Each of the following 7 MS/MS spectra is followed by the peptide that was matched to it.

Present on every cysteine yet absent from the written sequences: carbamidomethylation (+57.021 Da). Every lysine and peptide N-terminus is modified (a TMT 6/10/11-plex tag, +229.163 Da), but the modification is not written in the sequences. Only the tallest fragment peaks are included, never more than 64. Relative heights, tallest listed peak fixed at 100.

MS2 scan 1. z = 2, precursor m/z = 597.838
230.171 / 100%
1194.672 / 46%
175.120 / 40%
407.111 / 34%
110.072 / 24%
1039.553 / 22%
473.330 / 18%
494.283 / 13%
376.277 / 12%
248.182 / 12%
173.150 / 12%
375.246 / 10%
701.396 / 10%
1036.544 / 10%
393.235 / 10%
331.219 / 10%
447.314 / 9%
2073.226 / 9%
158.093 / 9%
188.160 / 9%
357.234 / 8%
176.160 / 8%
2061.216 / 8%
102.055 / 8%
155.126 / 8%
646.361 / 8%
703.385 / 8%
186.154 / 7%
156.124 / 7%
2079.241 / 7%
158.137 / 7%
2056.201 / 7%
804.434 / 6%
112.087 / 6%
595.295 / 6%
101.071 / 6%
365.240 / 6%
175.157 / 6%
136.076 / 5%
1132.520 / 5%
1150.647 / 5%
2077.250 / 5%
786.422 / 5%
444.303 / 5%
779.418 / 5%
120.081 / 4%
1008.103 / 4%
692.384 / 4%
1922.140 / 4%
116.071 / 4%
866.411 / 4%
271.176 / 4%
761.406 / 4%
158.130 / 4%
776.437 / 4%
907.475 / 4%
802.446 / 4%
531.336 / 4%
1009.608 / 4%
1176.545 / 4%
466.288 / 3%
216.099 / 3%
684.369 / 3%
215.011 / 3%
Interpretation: YTPTSQLR
Posterior probability: 0.99
Runners-up: none in contention
Theoretical neutral mass: 1193.6607 Da
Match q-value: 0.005
Precursor neutral mass: 1193.661 Da
Marked peaks: y1 at 175.120, y6 at 701.396, y7 at 802.446, b1 at 393.235, b2 at 494.283, b4 at 692.384, b5 at 779.418, b6 at 907.475, y1-NH3 at 158.093, y2-NH3 at 271.176, y6-NH3 at 684.369, b5-H2O at 761.406, a1 at 365.240, a2 at 466.288, parent at 1194.672, imm. Q at 101.071, imm. R-NH3 at 112.087, imm. Y at 136.076, whole tag at 230.171

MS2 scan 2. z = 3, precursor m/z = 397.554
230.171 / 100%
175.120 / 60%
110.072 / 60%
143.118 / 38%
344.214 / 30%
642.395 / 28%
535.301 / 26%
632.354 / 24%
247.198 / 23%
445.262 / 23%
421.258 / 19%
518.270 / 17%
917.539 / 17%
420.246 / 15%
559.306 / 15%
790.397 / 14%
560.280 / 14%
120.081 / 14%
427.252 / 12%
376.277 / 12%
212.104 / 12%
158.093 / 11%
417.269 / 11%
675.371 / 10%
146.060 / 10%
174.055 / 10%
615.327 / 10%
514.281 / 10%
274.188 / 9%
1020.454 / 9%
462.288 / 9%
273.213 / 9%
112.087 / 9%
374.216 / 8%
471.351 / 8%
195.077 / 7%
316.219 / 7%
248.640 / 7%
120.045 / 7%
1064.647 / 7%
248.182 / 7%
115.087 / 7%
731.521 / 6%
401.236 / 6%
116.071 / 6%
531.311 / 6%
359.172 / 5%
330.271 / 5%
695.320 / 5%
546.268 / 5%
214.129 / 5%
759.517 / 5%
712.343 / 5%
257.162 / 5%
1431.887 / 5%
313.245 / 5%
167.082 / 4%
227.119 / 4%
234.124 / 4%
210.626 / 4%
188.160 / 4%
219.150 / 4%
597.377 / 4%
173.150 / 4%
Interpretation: NTNPNFVR
Posterior probability: 0.99
Runners-up: none in contention
Theoretical neutral mass: 1189.6407 Da
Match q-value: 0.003
Precursor neutral mass: 1189.640 Da
Marked peaks: y1 at 175.120, y2 at 274.188, y3 at 421.258, y4 at 535.301, y5 at 632.354, b1 at 344.214, b2 at 445.262, b3 at 559.306, y1-NH3 at 158.093, y2-NH3 at 257.162, y4-NH3 at 518.270, y5-NH3 at 615.327, b2-H2O at 427.252, a1 at 316.219, a2 at 417.269, a3 at 531.311, PNF internal at 359.172, imm. R-NH3 at 112.087, imm. F at 120.081, whole tag at 230.171

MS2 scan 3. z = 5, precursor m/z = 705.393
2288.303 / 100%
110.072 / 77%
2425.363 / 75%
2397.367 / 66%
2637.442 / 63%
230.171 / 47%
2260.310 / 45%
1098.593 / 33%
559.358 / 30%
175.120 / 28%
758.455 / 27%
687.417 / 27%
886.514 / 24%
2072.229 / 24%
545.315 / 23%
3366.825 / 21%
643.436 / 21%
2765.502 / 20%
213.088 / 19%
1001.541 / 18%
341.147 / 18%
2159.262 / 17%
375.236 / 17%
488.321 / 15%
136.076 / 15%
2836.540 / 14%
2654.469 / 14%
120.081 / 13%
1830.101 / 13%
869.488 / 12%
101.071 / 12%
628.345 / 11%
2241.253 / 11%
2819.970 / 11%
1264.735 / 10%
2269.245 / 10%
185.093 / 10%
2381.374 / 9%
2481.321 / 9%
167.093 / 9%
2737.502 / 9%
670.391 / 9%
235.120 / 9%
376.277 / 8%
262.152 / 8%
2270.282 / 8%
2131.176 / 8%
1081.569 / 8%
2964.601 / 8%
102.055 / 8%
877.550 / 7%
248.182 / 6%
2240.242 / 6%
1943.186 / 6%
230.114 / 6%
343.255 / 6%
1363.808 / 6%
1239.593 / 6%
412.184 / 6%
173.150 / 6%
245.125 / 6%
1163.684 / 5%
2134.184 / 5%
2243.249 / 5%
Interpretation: LSDLQKEAEKLESEHPDQAQAILSR
Posterior probability: 0.99
Runners-up: none in contention
Theoretical neutral mass: 3521.9298 Da
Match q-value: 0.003
Precursor neutral mass: 3521.929 Da
Marked peaks: y1 at 175.120, y2 at 262.152, y3 at 375.236, y4 at 488.321, y5 at 559.358, y6 at 687.417, y7 at 758.455, y8 at 886.514, y9 at 1001.541, y10 at 1098.593, y20 at 2737.502, b1 at 343.255, b3 at 545.315, b10 at 1830.101, b11 at 1943.186, b12 at 2072.229, b13 at 2159.262, b14 at 2288.303, b15 at 2425.363, b17 at 2637.442, b18 at 2765.502, b19 at 2836.540, b20 at 2964.601, y2-NH3 at 245.125, y6-NH3 at 670.391, y8-NH3 at 869.488, y10-NH3 at 1081.569, b14-H2O at 2270.282, a14 at 2260.310, a15 at 2397.367, PD-CO internal at 185.093, PD internal at 213.088, HP internal at 235.120, PDQ internal at 341.147, PDQA internal at 412.184, imm. Q at 101.071, imm. E at 102.055, imm. H at 110.072, whole tag at 230.171

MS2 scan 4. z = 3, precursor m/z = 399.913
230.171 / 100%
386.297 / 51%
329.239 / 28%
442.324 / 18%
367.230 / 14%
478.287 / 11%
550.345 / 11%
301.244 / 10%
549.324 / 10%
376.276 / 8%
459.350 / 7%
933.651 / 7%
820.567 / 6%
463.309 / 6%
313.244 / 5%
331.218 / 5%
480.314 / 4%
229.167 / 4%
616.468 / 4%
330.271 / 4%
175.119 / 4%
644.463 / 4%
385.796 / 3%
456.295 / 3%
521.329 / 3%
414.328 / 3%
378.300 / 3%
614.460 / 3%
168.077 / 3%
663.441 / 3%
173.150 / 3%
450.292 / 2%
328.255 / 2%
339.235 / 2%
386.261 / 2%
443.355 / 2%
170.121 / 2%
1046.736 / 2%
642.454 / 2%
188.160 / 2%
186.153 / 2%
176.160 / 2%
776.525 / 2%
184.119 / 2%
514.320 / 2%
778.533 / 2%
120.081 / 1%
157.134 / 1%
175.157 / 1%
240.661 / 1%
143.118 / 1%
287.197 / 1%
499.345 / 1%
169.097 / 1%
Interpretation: TFAVSSK
Posterior probability: 0.90
Runners-up: none in contention
Theoretical neutral mass: 1196.7171 Da
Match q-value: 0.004
Precursor neutral mass: 1196.717 Da
Marked peaks: y1 at 376.276, y2 at 463.309, y3 at 550.345, b1 at 331.218, b2 at 478.287, b3 at 549.324, a2 at 450.292, a3 at 521.329, imm. F at 120.081, whole tag at 230.171

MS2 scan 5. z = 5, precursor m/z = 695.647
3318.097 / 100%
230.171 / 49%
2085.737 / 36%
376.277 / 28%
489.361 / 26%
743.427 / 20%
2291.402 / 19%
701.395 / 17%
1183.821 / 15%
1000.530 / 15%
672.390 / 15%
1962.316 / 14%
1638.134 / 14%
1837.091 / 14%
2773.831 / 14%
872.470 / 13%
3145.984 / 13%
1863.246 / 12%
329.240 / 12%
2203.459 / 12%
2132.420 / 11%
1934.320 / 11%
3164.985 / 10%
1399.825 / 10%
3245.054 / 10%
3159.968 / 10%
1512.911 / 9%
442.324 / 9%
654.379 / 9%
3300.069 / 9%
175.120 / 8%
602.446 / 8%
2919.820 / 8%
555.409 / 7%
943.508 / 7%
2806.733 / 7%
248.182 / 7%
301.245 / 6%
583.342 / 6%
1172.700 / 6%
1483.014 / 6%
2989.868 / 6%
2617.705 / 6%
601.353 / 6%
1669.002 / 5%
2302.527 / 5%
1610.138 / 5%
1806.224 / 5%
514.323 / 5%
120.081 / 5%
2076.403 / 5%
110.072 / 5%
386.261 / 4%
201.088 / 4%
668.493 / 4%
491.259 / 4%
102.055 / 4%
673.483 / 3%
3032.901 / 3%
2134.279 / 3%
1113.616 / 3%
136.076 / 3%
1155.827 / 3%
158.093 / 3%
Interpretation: VLLLTGKPKPAGVLGAVNKPLSATGR
Posterior probability: 0.99
Runners-up: none in contention
Theoretical neutral mass: 3473.1997 Da
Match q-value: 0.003
Precursor neutral mass: 3473.199 Da
Marked peaks: y1 at 175.120, y5 at 491.259, y7 at 701.395, y9 at 1172.700, y12 at 1399.825, y13 at 1512.911, y15 at 1669.002, y17 at 1837.091, y19 at 2291.402, y22 at 2806.733, y23 at 2919.820, y24 at 3032.901, y25 at 3145.984, b1 at 329.240, b2 at 442.324, b3 at 555.409, b4 at 668.493, b7 at 1183.821, b9 at 1638.134, b11 at 1806.224, b12 at 1863.246, b13 at 1962.316, b15 at 2132.420, b16 at 2203.459, b17 at 2302.527, b19 at 2773.831, y1-NH3 at 158.093, a1 at 301.245, a7 at 1155.827, a9 at 1610.138, a13 at 1934.320, whole tag at 230.171

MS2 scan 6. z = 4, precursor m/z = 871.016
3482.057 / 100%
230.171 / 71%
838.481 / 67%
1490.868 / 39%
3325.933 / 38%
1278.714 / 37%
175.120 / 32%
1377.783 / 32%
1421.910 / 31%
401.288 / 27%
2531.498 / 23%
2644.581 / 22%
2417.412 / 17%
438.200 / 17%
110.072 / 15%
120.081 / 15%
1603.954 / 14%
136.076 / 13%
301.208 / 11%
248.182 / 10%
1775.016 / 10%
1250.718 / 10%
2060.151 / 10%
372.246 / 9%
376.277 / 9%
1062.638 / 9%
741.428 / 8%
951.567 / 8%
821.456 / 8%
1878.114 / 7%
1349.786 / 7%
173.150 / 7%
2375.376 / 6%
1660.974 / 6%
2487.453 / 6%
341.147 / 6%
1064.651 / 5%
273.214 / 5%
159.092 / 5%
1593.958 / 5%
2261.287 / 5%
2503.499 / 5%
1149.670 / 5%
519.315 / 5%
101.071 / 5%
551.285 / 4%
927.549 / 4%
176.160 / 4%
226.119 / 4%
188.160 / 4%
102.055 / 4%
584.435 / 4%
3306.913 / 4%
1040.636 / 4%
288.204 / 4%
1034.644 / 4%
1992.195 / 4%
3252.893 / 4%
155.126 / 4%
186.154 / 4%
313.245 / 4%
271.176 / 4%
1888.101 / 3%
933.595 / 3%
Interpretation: AAFGKESEVLIGNLGDKLIPPQDILR
Posterior probability: 0.99
Runners-up: none in contention
Theoretical neutral mass: 3480.0324 Da
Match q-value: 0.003
Precursor neutral mass: 3480.035 Da
Marked peaks: y1 at 175.120, y2 at 288.204, y3 at 401.288, y6 at 741.428, y7 at 838.481, y8 at 951.567, y9 at 1064.651, y10 at 1421.910, y12 at 1593.958, y15 at 1878.114, b1 at 301.208, b2 at 372.246, b3 at 519.315, b5 at 933.595, b6 at 1062.638, b7 at 1149.670, b8 at 1278.714, b9 at 1377.783, b10 at 1490.868, b11 at 1603.954, b12 at 1660.974, b13 at 1775.016, b14 at 1888.101, b16 at 2060.151, b17 at 2417.412, b25 at 3306.913, y2-NH3 at 271.176, y7-NH3 at 821.456, a1 at 273.214, a6 at 1034.644, a8 at 1250.718, a9 at 1349.786, PQ internal at 226.119, PQD internal at 341.147, PPQD internal at 438.200, PPQDI internal at 551.285, KLI internal at 584.435, imm. Q at 101.071, imm. E at 102.055, imm. F at 120.081, whole tag at 230.171

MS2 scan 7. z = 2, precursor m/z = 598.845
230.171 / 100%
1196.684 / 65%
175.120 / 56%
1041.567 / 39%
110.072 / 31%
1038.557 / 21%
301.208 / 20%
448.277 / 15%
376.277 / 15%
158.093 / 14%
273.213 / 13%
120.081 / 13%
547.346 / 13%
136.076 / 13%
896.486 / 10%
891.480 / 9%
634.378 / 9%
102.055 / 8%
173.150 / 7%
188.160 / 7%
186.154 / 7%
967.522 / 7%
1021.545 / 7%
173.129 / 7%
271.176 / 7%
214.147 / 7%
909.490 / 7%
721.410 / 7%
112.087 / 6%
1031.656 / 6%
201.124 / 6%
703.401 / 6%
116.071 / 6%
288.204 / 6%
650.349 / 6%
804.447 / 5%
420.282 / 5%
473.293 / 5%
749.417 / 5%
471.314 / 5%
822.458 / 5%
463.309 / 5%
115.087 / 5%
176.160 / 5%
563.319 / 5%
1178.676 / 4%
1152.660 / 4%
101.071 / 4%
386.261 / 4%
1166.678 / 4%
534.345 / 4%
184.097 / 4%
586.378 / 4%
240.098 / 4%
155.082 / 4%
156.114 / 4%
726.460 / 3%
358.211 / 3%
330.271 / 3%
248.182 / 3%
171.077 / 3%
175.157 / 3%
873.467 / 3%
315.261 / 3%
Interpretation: AFVSSTSIR
Posterior probability: 0.99
Runners-up: none in contention
Theoretical neutral mass: 1195.6764 Da
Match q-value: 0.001
Precursor neutral mass: 1195.675 Da
Marked peaks: y1 at 175.120, y2 at 288.204, y5 at 563.319, y6 at 650.349, y7 at 749.417, y8 at 896.486, b1 at 301.208, b2 at 448.277, b3 at 547.346, b4 at 634.378, b5 at 721.410, b6 at 822.458, b7 at 909.490, y1-NH3 at 158.093, y2-NH3 at 271.176, y3-NH3 at 358.211, b5-H2O at 703.401, b6-H2O at 804.447, b7-H2O at 891.480, a1 at 273.213, a2 at 420.282, parent at 1196.684, imm. R-NH3 at 112.087, imm. F at 120.081, whole tag at 230.171

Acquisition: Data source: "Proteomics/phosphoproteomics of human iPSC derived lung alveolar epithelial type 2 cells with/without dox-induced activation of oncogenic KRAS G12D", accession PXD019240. The sample derives from Homo sapiens. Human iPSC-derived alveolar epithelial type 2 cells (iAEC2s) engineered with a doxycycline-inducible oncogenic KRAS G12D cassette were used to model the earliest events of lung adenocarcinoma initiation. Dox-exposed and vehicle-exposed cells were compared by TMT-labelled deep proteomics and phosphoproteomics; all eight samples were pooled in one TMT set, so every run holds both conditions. Protease for the digest: trypsin. Mass spectrometer: Q Exactive HF-X. The peak lists were processed by MaxQuant, which moves fragments of known charge to their 1+ m/z.